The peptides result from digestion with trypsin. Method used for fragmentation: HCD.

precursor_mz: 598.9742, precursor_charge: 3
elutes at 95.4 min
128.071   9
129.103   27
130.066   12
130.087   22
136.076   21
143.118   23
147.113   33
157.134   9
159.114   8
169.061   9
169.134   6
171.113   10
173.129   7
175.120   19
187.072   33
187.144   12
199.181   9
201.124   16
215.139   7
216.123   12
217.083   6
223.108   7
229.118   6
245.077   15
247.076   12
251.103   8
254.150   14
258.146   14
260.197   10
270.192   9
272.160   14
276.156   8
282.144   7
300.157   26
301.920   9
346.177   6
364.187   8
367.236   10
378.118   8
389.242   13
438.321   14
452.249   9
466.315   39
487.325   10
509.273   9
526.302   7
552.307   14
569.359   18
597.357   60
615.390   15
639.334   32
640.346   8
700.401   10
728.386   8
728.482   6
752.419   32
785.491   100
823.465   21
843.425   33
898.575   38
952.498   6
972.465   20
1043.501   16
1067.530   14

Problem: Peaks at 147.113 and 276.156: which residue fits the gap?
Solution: With a residue mass of 129.043, glutamate (E) matches the gap of 129.043.

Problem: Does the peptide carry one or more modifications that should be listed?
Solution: No modification to report.

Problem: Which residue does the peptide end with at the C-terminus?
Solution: K = lysine.

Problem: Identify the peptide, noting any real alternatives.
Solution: RLPVMMDEALSYLEK
Est. probability: 99%

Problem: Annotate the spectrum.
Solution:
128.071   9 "unknown"
129.103   27 "y1-18"
130.066   12 "y2-17^2+"
130.087   22 "y1-17"
136.076   21 "immonium Y"
143.118   23 "unknown"
147.113   33 "y1"
157.134   9 "unknown"
159.114   8 "unknown"
169.061   9 "unknown"
169.134   6 "unknown"
171.113   10 "unknown"
173.129   7 "int. LS-28"
175.120   19 "b3-18^2+"
187.072   33 "unknown"
187.144   12 "unknown"
199.181   9 "unknown"
201.124   16 "int. LS"
215.139   7 "unknown"
216.123   12 "unknown"
217.083   6 "int. DE-28"
223.108   7 "int. SY-28"
229.118   6 "unknown"
245.077   15 "int. DE"
247.076   12 "int. MD"
251.103   8 "int. SY"
254.150   14 "int. ALS-18"
258.146   14 "y2-18"
260.197   10 "unknown"
270.192   9 "b2"
272.160   14 "int. ALS"
276.156   8 "y2"
282.144   7 "unknown"
300.157   26 "unknown"
301.920   9 "unknown"
346.177   6 "int. LSY-18"
364.187   8 "int. LSY"
367.236   10 "unknown"
378.118   8 "int. MMD"
389.242   13 "y3"
438.321   14 "a4"
452.249   9 "unknown"
466.315   39 "b4"
487.325   10 "unknown"
509.273   9 "unknown"
526.302   7 "unknown"
552.307   14 "y4"
569.359   18 "a5"
597.357   60 "b5"
615.390   15 "unknown"
639.334   32 "y5"
640.346   8 "unknown"
700.401   10 "a6"
728.386   8 "b6"
728.482   6 "unknown"
752.419   32 "y6"
785.491   100 "unknown"
823.465   21 "y7"
843.425   33 "b7"
898.575   38 "unknown"
952.498   6 "y8"
972.465   20 "b8"
1043.501   16 "b9"
1067.530   14 "y9"
Probably mixed in: EGLLGLQNLLK (2+), giving 187.072 = b2, 260.197 = y2, 300.157 = b3, 487.325 = y4, 785.491 = y7, 898.575 = y8